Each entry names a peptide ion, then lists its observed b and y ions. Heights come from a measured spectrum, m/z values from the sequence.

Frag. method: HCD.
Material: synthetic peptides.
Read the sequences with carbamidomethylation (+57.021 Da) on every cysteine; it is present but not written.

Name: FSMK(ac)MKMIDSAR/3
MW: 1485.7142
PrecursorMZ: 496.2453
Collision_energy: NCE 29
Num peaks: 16
175.119 6 y1
235.108 10 b2
333.188 19 y3
410.721 3 y7++
448.215 20 y4
476.241 5 y8++
536.254 1 b4
561.299 55 y5
626.814 55 y10++
667.294 1 b5
670.330 100 y11++
692.340 25 y6
820.435 13 y7
926.430 4 b7
951.475 17 y8
1121.581 3 y9

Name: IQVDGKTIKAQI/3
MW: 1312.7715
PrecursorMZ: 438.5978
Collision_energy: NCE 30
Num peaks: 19
132.102 24 y1
242.150 100 b2
260.160 16 y2
331.198 11 y3
341.218 9 b3
429.774 38 y8++
456.245 5 b4
459.293 37 y4
487.287 38 y9++
527.816 18 b10++
536.822 86 y10++
572.377 22 y5
591.846 74 b11++
600.851 53 y11++
673.424 46 y6
742.409 9 b7
801.519 4 y7
858.541 12 y8
973.568 21 y9

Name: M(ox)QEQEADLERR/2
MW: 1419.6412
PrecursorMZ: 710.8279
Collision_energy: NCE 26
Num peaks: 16
175.119 33 y1
276.101 15 b2
331.220 76 y2
405.144 17 b3
508.760 34 y8++
533.202 10 b4
573.347 100 y4
637.310 3 y10++
662.245 19 b5
733.282 12 b6
759.411 19 y6
848.309 54 b7
888.453 3 y7
1016.512 5 y8
1090.436 18 b9
1246.537 12 b10

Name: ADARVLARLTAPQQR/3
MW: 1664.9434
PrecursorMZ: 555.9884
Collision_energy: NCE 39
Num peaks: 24
175.119 72 y1
187.071 24 b2
216.122 3 y3++
264.648 24 y4++
303.178 10 y2
414.210 17 b4
427.254 10 b8++
431.236 14 y3
485.283 10 y8++
513.278 7 b5
520.802 17 y9++
528.289 100 y4
534.320 17 b10++
569.838 41 b11++
577.344 45 y10++
599.326 41 y5
618.365 7 b12++
626.362 17 b6
626.878 72 y11++
682.394 10 b13++
697.399 10 b7
700.374 45 y6
746.423 3 b14++
813.458 28 y7

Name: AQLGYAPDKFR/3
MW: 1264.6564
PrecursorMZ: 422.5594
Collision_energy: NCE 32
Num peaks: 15
175.119 9 y1
200.103 37 b2
313.187 1 b3
322.187 7 y2
331.685 56 y5++
367.203 27 y6++
448.735 4 y7++
450.282 37 y3
477.246 21 y8++
533.788 8 y9++
565.309 17 y4
662.362 100 y5
733.399 34 y6
896.462 7 y7
953.484 15 y8

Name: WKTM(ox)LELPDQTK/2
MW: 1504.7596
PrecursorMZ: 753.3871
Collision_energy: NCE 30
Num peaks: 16
147.113 14 y1
248.160 19 y2
315.182 49 b2
376.219 14 y3
416.229 16 b3
588.299 100 y5
660.347 46 y11++
676.349 5 b5
701.383 35 y6
805.391 8 b6
830.425 27 y7
918.475 22 b7
943.509 27 y8
1090.545 19 y9
1130.555 8 b9
1191.593 84 y10

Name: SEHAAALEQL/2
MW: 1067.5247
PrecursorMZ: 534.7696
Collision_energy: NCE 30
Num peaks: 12
132.102 31 y1
260.160 26 y2
340.672 10 b7++
389.203 3 y3
405.193 26 b8++
425.178 17 b4
469.222 5 b9++
496.215 35 b5
567.252 100 b6
680.336 98 b7
809.379 69 b8
937.437 21 b9